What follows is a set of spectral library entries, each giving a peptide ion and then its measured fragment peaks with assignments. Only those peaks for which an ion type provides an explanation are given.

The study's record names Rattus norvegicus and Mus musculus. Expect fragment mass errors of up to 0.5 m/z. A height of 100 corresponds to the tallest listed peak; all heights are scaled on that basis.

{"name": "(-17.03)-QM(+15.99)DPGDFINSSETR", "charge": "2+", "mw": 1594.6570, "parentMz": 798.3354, "peak_mz": [276.37, 374.28, 405.15, 471.23, 492.20, 493.37, 528.19, 561.34, 579.22, 580.31, 603.05, 611.89, 625.10, 643.17, 644.15, 669.45, 675.32, 676.31, 693.35, 694.49, 762.28, 788.45, 789.59, 806.43, 807.33, 875.46, 903.37, 904.37, 935.51, 936.49, 953.50, 1068.59, 1104.49, 1105.59, 1173.57, 1302.52, 1421.66], "y": [12, 5, 9, 3, 14, 3, 6, 3, 35, 5, 34, 100, 5, 74, 14, 28, 15, 16, 89, 12, 8, 7, 93, 18, 4, 5, 71, 15, 7, 9, 70, 7, 20, 6, 4, 9, 3], "assignment": ["y2", "b3", "y3", "b4", "y4", "y4 isotope", "b5", "y5-H2O", "y5", "y5 isotope", "y11-H2O++", "y11++", "b6-H2O", "b6", "b6 isotope", "y12++", "y6-H2O", "y6-NH3", "y6", "y6 isotope", "a7", "y7-H2O", "precursor-H2O++", "y7", "y7 isotope", "a8", "b8", "b8 isotope", "y8-H2O", "y8-NH3", "y8", "y9", "b10", "b10 isotope", "b11-H2O", "b12-H2O", "b13"]}
Assignment confidence: secure